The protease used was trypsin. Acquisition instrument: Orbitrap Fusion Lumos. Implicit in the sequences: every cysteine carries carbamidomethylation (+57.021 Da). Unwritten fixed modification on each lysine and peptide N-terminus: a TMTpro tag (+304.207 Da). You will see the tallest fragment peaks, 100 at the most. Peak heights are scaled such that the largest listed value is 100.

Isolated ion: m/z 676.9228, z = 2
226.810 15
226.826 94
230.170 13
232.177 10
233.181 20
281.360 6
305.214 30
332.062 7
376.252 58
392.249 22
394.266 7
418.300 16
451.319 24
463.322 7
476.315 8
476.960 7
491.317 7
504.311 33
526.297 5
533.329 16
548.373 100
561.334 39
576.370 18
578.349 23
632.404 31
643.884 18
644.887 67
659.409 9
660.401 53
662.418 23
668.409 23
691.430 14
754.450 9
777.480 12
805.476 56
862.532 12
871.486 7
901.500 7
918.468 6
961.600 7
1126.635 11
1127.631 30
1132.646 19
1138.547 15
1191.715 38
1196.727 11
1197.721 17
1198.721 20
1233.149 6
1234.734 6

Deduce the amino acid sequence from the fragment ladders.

For the precursor at m/z 676.9228 in charge state 2+, the neutral mass is 1351.831 Da.

y series, C-terminal end first, starting from the mass of water plus a proton (19.018):
y1 451.319: +432.301 = K(+304.21)
y2 548.373: +97.054 = P
y3 662.418: +114.045 = N
y5 862.532: +200.114 = a gap (could be L/I + S, or T + V, in either order)
y6 961.600: +99.068 = V
Subtract the last y ion from the whole peptide (MH+): 391.24 = S with the terminal +304.21

Stepping through the b ions from the N-terminus, beginning from a proton (1.007):
b1 392.249: +391.242 = S with the terminal +304.21
b2 491.317: +99.068 = V
b3 578.349: +87.032 = S
b4 691.430: +113.081 = L/I
b5 805.476: +114.046 = N
Delta mass, final b ion to full peptide (MH+ minus water): 529.35 = a gap (could be K(+304.21) + P, in either order)

The match is the peptide SVSLNPK. Its calculated mass is 1351.832 Da. These steps cannot tell L from I.

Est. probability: 99%
Assigned peaks:
y1 +K 451.319
y2 +P 548.373
y3 +N 662.418
y5 +SL 862.532
y6 +V 961.600
b1 +S 392.249
b2 +V 491.317
b3 +S 578.349
b4 +L 691.430
b5 +N 805.476
a2 463.322
a5 777.480
prec-NH3++ 668.409
tag ion 305.214